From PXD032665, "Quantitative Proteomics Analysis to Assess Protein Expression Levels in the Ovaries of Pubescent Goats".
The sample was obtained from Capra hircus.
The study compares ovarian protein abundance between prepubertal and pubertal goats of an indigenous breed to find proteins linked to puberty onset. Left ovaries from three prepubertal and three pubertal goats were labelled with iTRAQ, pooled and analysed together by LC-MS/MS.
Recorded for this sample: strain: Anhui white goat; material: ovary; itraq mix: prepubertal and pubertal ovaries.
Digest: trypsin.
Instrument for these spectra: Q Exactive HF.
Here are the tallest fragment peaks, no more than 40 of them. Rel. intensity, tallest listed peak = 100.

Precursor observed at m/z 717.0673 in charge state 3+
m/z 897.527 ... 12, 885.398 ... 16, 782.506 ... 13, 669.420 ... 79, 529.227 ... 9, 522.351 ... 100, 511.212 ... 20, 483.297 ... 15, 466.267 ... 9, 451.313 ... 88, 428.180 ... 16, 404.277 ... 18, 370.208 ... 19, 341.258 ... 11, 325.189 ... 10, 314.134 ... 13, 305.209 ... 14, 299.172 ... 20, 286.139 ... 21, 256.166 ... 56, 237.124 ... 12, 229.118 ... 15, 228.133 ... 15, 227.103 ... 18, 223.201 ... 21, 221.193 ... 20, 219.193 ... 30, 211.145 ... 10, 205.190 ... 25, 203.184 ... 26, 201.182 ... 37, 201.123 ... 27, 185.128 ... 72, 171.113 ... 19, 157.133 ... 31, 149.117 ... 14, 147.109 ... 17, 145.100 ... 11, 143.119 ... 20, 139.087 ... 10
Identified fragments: {"y1 +K(+304.21)": 451.31, "y2 +A": 522.35, "y3 +F": 669.42, "y4 +I": 782.51, "y5 +D": 897.53, "b2 +LA": 185.13, "b3 +A": 256.17, "b5 +LN": 483.30, "b5-NH3": 466.27, "a2": 157.13, "int(GL-CO)": 143.12, "int(GL)": 171.11, "int(LD-CO)": 201.12, "int(PE)": 227.10, "int(LN)": 228.13, "int(LD)": 229.12, "int(GLD)": 286.14, "int(ALN)": 299.17, "int(PES)": 314.13, "int(LNP)": 325.19, "int(AALN)": 370.21, "int(PESNT)": 529.23}
Proposed peptide: LAALNPESNTAGLDIFAK(+304.21)
Confidence in the match: 0.90
Modifications: an iTRAQ 8-plex tag on K18; Mass error: +3.1 ppm; Share of listed intensity explained: 67%; Bond coverage: 8 of 17; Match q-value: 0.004; Precursor neutral mass: 2148.180 Da; Order not fixed by the main ion series: L1-A2, L4-N5, P6-L13